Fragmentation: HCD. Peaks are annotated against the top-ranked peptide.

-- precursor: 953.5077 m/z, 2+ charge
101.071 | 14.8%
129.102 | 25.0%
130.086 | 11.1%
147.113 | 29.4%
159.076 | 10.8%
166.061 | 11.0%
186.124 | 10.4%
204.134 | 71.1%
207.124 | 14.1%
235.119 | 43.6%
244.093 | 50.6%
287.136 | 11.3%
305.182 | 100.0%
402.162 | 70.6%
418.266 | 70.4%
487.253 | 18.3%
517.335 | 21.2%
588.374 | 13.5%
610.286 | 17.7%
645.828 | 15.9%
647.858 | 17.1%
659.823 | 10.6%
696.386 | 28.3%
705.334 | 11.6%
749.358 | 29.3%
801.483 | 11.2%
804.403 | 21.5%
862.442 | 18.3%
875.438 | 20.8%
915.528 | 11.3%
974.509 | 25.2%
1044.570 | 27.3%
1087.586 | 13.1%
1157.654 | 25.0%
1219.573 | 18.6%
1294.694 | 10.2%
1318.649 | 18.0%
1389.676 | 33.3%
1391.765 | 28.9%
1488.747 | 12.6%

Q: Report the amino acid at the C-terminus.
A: K (lysine).

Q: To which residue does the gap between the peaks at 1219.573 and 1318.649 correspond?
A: The gap comes to 99.076. The residue that fits is valine (V), residue mass 99.068.

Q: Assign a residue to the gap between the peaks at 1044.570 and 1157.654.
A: Taking the difference yields 113.084, in agreement with leucine or isoleucine (L/I), residue mass 113.084.

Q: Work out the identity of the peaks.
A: {"y1+ +K": 147.11, "y2+ +G": 204.13, "y3+ +T": 305.18, "y4+ +L": 418.27, "y5+ +V": 517.34, "y6+ +A": 588.37, "y9+ +GGV": 801.48, "y10+ +N": 915.53, "y11+ +E": 1044.57, "y12+ +I": 1157.65, "y13++ +H": 647.86, "y14+ +P": 1391.77, "y14++": 696.39, "b2+ +SA": 159.08, "b3+ +Q": 287.14, "b4+ +D": 402.16, "b7+ +LPH": 749.36, "b8+ +I": 862.44, "b12+": 1219.57, "b12++": 610.29, "b13+ +V": 1318.65, "b13++": 659.82, "b14+ +A": 1389.68, "b15+ +V": 1488.75, "y1-H2O+": 129.10, "y1-NH3+": 130.09, "y2-H2O+": 186.12, "internal PH-CO": 207.12, "internal PH": 235.12, "internal QD": 244.09, "Imm-Q": 101.07}

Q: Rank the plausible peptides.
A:
  SAQDLPHIENGGVAVLTGK (0.99)

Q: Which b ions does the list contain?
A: b2, b3, b4, b7, b8, b12, b13, b14 and b15.

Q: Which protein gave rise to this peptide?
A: Apoptosis-inducing factor 1, mitochondrial (AIFM1, O95831), residues 213 to 231.